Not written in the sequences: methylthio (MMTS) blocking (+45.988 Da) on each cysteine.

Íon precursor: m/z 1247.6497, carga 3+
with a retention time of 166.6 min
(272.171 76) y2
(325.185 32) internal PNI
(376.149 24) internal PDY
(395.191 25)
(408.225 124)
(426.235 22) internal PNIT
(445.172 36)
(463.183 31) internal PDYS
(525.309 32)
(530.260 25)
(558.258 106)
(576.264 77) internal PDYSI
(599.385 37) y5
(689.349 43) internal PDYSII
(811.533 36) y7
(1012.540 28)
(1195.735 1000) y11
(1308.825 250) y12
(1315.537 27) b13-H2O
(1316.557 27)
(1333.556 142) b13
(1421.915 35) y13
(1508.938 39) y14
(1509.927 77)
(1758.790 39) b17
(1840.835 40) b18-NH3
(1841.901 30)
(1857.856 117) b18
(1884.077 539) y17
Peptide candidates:
* VDSNSDNNSSNKAPNITVPDYSIIPTSVLVTLLPR: good
Chemical formula: C162H266N44O57
Theoretical neutral mass: 3739.9268 Da
Precursor mass error: +0.1 ppm
Matched intensity: 84%
Cleavages seen: 10 of 34
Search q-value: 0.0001
Protein match: Transcriptional activator of sulfur metabolism MET4 (MET4, P32389)
Taxon: Saccharomyces cerevisiae
Observed mass: 3739.927 Da

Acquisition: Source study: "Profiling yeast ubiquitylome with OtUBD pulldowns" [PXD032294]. Origin (species): Saccharomyces cerevisiae. The sample: material: whole cell lysate, affinity pulldown eluate; medium: YPD; time: mid-exponential phase. Protease used: trypsin. The mass spectrometer used for acquisition was Q Exactive.